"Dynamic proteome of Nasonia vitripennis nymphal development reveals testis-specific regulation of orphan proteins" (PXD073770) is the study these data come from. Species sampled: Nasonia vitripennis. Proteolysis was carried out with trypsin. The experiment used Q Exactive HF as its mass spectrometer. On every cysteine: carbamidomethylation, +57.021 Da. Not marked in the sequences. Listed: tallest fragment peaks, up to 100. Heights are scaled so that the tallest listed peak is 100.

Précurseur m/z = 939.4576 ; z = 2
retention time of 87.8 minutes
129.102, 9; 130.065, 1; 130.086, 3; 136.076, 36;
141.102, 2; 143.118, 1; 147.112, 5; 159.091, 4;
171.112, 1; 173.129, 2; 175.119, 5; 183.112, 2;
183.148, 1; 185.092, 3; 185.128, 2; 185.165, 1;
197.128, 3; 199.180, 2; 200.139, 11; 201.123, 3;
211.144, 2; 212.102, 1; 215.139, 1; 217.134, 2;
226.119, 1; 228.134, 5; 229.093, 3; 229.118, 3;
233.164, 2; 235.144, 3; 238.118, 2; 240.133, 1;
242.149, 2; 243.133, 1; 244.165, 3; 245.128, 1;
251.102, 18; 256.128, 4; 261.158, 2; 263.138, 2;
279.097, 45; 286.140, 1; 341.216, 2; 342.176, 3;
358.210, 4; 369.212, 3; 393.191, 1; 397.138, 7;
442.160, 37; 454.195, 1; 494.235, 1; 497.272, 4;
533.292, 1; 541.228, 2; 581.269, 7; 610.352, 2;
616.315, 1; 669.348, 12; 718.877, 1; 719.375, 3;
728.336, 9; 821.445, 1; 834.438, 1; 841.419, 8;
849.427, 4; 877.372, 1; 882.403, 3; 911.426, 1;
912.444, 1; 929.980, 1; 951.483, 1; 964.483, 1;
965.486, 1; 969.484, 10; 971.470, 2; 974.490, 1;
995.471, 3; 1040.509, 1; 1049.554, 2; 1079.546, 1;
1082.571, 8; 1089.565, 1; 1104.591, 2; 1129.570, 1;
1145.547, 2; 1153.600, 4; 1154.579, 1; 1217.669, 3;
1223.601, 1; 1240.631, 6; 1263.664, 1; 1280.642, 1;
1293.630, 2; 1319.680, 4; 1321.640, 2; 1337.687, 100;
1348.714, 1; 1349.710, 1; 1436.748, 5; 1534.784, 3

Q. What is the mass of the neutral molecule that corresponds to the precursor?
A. Mass (neutral) 1876.901 Da, computed as (m/z − 1.00728) × 2.

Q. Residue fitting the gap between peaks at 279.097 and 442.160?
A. That is a gap of 163.063, so it matches tyrosine (Y) (residue mass 163.063).

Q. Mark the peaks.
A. [(175.12, "y_1 +R"), (393.19, "y_3 +SM"), (494.24, "y_4 +T"), (581.27, "y_5 +S"), (728.34, "y_6 +F"), (841.42, "y_7 +L"), (969.48, "y_8 +Q"), (1082.57, "y_9 +L"), (1153.60, "y_10 +A"), (1240.63, "y_11 +S"), (1337.69, "y_12 +P"), (669.35, "y_12^2"), (1436.75, "y_13 +V"), (718.88, "y_13^2"), (279.10, "b_2 +DY"), (442.16, "b_3 +Y"), (541.23, "b_4 +V"), (1223.60, "y_11-NH3"), (1319.68, "y_12-H2O"), (251.10, "a_2"), (185.09, "int(PS)"), (185.13, "int(AL)"), (197.13, "int(VP)"), (233.16, "int(LF-CO)"), (235.14, "int(YV-CO)"), (238.12, "int(PSA-H2O)"), (242.15, "int(LQ)"), (256.13, "int(PSA)"), (261.16, "int(LF)"), (263.14, "int(YV)"), (369.21, "int(PSAL)"), (497.27, "int(PSALQ)"), (610.35, "int(PSALQL)"), (136.08, "imm. Y")]

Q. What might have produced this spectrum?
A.
1. DYYVPSALQLFSTSMR: confident, 99%

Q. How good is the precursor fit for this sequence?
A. Calculated m/z: 939.4587; error: -1.2 ppm.